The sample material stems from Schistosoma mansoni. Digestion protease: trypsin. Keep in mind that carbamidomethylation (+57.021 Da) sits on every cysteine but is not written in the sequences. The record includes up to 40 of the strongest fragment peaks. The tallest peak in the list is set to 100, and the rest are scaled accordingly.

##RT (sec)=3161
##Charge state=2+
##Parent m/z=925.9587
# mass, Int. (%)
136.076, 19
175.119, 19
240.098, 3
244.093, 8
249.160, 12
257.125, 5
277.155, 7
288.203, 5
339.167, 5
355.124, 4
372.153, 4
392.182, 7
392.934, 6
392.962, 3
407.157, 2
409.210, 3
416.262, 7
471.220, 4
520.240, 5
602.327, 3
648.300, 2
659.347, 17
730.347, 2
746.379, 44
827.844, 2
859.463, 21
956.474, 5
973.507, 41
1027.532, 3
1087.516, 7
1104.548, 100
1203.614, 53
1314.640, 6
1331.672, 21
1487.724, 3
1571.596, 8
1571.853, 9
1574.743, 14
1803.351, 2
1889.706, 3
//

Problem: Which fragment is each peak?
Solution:
1104.548	y10
1203.614	y11
746.379	y7
973.507	y9
1331.672	y12
859.463	y8
175.119	y1
136.076	imm. Y
659.347	y6
249.160	a2
244.093	internal DQ
277.155	b2
1087.516	b9-H2O
392.182	b3
416.262	y3
1314.640	y12-NH3
520.240	b4
257.125	internal QQ
956.474	y9-NH3
372.153	internal DQQ
471.220	internal DQQV
602.327	y5
407.157	internal YDQ
730.347	b6-NH3
648.300	b5

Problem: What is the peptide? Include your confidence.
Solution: LYDQQVMNLSGGELQR, almost certain

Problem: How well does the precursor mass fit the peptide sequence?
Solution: That is an error of +1.9 ppm, since the calculated m/z is 925.9569.

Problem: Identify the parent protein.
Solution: ATP-binding cassette, sub-family E (Oabp),member, putative (A0A3Q0KKN9), residues 459 to 474.

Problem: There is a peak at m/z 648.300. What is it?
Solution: The peak at m/z 648.300 is the ion b5, which here means the first 5 residues (LYDQQ), charge 1+.